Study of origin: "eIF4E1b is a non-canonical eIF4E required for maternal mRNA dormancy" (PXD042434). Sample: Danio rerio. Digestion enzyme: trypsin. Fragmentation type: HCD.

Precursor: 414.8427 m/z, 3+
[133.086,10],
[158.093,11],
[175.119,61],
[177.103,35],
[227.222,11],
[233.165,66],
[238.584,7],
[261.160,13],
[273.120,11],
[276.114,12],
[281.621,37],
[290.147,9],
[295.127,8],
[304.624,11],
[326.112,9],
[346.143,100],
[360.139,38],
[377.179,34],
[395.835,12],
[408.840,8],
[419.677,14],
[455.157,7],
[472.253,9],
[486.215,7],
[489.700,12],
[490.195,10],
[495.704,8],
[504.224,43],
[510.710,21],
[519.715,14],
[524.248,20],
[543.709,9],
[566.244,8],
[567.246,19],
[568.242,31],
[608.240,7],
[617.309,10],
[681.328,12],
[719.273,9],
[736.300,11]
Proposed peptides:
  GFAYIEFSDR plus a calcium ion in place of two protons (+37.947 Da), site not determined, 90%
Species: Danio rerio
Observed mass: 1241.506 Da
Fragment matches:
| m/z | ion |
|---|---|
| 158.093 | y1-NH3 |
| 175.119 | y1 |
| 177.103 | a2 |
| 273.120 | y2-NH3 |
| 290.147 | y2 |
| 377.179 | y3 |
| 395.835 | y9^3 |
| 408.840 | precursor-H2O^3 |
| 510.710 | y8-H2O^2 |
| 519.715 | y8^2 |
| 524.248 | y4 |
| 719.273 | b6 |